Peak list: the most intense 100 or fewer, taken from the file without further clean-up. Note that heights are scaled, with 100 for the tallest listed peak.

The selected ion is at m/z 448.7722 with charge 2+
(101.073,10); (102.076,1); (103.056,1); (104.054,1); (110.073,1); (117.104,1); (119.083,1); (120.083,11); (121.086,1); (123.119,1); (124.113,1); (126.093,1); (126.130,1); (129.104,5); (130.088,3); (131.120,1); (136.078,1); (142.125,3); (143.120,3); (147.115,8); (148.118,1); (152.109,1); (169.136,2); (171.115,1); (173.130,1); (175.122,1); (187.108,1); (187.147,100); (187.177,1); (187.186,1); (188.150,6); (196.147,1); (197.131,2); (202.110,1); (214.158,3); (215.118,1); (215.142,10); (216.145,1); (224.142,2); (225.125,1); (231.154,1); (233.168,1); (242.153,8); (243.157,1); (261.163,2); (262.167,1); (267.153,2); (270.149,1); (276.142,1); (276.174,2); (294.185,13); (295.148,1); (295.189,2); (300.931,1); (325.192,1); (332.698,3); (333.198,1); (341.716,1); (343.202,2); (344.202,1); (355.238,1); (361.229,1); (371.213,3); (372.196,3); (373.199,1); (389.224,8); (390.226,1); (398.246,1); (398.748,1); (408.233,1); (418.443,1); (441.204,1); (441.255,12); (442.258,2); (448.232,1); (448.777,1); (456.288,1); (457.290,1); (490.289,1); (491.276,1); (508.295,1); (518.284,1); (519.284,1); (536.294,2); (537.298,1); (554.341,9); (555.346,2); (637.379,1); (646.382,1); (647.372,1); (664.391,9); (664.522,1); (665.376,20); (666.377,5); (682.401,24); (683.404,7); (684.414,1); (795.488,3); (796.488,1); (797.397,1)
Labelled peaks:
a2: 187.147
y5: 682.401
y5-NH3: 665.376
y2: 294.185
y3: 441.255
imm. F: 120.083
b2: 215.142
imm. Q: 101.073
y4: 554.341
internal IQ: 242.153
internal QLF: 389.224
y1: 147.115
y5 isotope: 683.404
a2 isotope: 188.150
y5-NH3 isotope: 666.377
y1-H2O: 129.104
y1-NH3: 130.088
y6: 795.488
internal IQ-CO: 214.158
b3: 343.202
y4 isotope: 555.346
y3 isotope: 442.258
b2-H2O: 197.131
internal LF: 261.163
internal QLFF: 536.294
y2-H2O: 276.174
internal FF-CO: 267.153
y2 isotope: 295.189
internal QLF isotope: 390.226
internal LF-CO: 233.168
y6 isotope: 796.488
y6^2+: 398.246
internal FF: 295.148
internal IQL: 355.238
internal IQ isotope: 243.157
b2 isotope: 216.145
b4: 456.288
internal QLFF isotope: 537.298
imm. F isotope: 121.086
y6^2+ isotope: 398.748
internal LFF: 408.233
b3-H2O: 325.192
y1 isotope: 148.118
imm. Q isotope: 102.076
b4 isotope: 457.290
internal LF isotope: 262.167
y5 2nd isotope: 684.414
Potential peptides: {"TIQLFFK": 0.99}
Elemental formula: C45H69N9O10
Monoisotopic mass: 895.5167 Da
Mass error: +14.6 ppm
Cleavages seen: 6 of 6
Residues whose order the peaks leave open: none

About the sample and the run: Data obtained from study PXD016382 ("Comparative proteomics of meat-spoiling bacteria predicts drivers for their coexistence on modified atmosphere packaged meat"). The sample: material: bacterial cells; medium: meat simulation medium; time: exponential growth phase. Peptides were generated by digestion with trypsin. The peptide ions were fragmented by HCD; the mass spectrometer was Q Exactive HF-X.